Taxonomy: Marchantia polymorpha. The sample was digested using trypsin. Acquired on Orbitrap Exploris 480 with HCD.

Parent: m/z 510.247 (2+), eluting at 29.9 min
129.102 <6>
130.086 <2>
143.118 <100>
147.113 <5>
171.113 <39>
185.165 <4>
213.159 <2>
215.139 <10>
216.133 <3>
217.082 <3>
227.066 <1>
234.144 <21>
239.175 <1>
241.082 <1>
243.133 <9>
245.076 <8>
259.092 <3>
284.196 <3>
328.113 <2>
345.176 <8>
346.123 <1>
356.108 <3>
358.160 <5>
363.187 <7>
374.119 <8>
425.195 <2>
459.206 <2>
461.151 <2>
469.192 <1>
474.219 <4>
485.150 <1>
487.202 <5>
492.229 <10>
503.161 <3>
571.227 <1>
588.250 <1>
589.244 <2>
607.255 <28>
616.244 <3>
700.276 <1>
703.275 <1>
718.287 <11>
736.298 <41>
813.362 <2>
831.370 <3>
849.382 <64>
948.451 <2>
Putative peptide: AVLEDEESK (prob. 99%)
Mods: none | Chemical formula: C42H70N10O19 | Calculated monoisotopic mass: 1018.4819 Da | Explained intensity: 97% | Cleavages seen: 8 of 8 | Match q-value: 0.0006 | From protein: CP-type G domain-containing protein (AXG93_4697s1010, A0A176VR49) | Residues: 455-463 | Species: Marchantia polymorpha | Cleavage: one end was not made by the enzyme
Matched peaks:
129.102  y1-H2O
130.086  y1-NH3
143.118  a2
147.113  y1
171.113  b2
185.165  int. VL-CO
213.159  int. VL
215.139  int. LE-CO
216.133  y2-H2O
217.082  int. ES
227.066  int. ED-H2O
234.144  y2
241.082  int. EE-H2O
243.133  int. LE
245.076  int. ED
259.092  int. EE
284.196  b3
328.113  int. EES-H2O
345.176  y3-H2O
346.123  int. EES
356.108  int. EDE-H2O
358.160  int. LED
363.187  y3
374.119  int. EDE
425.195  y7²⁺
461.151  int. DEES
474.219  y4-H2O
487.202  int. LEDE
492.229  y4
503.161  int. EDEE
589.244  y5-H2O
607.255  y5
718.287  y6-H2O
736.298  y6
831.370  y7-H2O
849.382  y7
948.451  y8